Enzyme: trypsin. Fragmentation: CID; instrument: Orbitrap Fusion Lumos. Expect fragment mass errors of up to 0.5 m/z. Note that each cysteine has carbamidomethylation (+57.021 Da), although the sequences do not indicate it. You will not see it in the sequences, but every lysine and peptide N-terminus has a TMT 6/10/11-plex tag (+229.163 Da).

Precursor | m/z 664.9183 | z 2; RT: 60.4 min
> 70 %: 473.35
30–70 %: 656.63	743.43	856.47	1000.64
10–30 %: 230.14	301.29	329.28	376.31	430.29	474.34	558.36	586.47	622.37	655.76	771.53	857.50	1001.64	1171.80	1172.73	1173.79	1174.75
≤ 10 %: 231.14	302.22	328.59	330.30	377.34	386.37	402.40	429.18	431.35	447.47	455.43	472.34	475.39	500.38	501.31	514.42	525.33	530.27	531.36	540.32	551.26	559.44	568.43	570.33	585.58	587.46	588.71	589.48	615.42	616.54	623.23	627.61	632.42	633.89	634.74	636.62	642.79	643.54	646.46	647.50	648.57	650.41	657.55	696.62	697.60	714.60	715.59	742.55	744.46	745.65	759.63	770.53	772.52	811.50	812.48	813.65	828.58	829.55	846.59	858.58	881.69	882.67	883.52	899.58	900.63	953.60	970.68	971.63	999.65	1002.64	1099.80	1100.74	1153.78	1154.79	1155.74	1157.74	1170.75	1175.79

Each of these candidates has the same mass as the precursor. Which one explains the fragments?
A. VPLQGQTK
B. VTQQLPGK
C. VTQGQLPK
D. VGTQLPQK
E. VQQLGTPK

C, i.e. VTQGQLPK.

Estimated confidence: 99%
Marked peaks: a1 at 301.29; b1 at 329.28; y1 at 376.31; y1 M+1 at 377.34; y5²⁺ at 386.37; b2 at 430.29; b2 M+1 at 431.35; y2-H2O at 455.43; y2 at 473.35; y2 M+1 at 474.34; b3-H2O at 540.32; b3 at 558.36; b3 M+1 at 559.44; y3 at 586.47; b4 at 615.42; b4 M+1 at 616.54; p-H2O²⁺ at 655.76; y4 at 714.60; b5 at 743.43; b5 M+1 at 744.46; y5 at 771.53; y5 M+1 at 772.52; a6 at 828.58; b6 at 856.47; b6 M+1 at 857.50; y6 at 899.58; y6 M+1 at 900.63; y7 at 1000.64; y7 M+1 at 1001.64